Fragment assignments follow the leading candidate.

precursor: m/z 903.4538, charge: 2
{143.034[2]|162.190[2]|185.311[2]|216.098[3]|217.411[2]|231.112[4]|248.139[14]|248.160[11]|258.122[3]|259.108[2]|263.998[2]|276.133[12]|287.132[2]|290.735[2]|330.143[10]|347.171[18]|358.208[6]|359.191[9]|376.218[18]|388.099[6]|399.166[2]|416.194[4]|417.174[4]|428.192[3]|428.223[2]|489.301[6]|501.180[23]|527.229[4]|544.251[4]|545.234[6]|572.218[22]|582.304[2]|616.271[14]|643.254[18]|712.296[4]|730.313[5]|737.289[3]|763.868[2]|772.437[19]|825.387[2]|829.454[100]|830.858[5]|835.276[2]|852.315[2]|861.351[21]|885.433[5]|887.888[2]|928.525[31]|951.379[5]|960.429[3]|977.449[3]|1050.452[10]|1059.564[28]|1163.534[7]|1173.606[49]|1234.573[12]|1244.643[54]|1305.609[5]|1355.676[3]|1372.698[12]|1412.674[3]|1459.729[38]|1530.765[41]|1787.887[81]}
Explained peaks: 248.160 y2, 376.218 y3, 489.301 y4, 772.437 y6, 829.454 y7, 928.525 y8, 1059.564 y9, 1173.606 y10, 1244.643 y11, 1372.698 y12, 1459.729 y13, 1530.765 y14, 276.133 b2, 347.171 b3, 977.449 b9, 358.208 y3-H2O, 359.191 y3-NH3, 1355.676 y12-NH3, 258.122 b2-H2O, 259.108 b2-NH3, 330.143 b3-NH3, 416.194 b4-H2O, 417.174 b4-NH3, 544.251 b5-H2O, 545.234 b5-NH3, 616.271 b6-NH3, 730.313 b7-NH3, 861.351 b8-NH3, 960.429 b9-NH3, 1412.674 b13-H2O, 248.139 a2, 216.098 internal SQ, 287.132 internal ASQ
Suggested sequence: QFASQANMVGPWIQTK (99%)
Mods: none; Calculated mass: 1804.8930 Da; Error: +0.0 ppm; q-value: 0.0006; From protein: Alpha-actinin-4 (Actn4, P57780); Residues: 654-669; Taxon: Mus musculus; Observed mass: 1804.893 Da

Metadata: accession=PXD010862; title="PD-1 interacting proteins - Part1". Source species: Mus musculus. Short-term expanded CD4+ T cells were lysed in n-dodecyl-β-maltoside buffer. Affinity purification was on Strep-Tactin beads with D-biotin elution, then tryptic digestion. Analysis was on an Orbitrap Fusion Lumos using DDA HCD for the spectral library and SWATH-MS for quantification. The sample: material: CD4+ effector T cells; extract: Strep-Tactin affinity purification of PD-1 complexes. The proteins had been digested by trypsin. Acquisition was done on Orbitrap Fusion Lumos. Peaks come from MaxQuant's processed lists, in which most multiply charged fragments are given as 1+.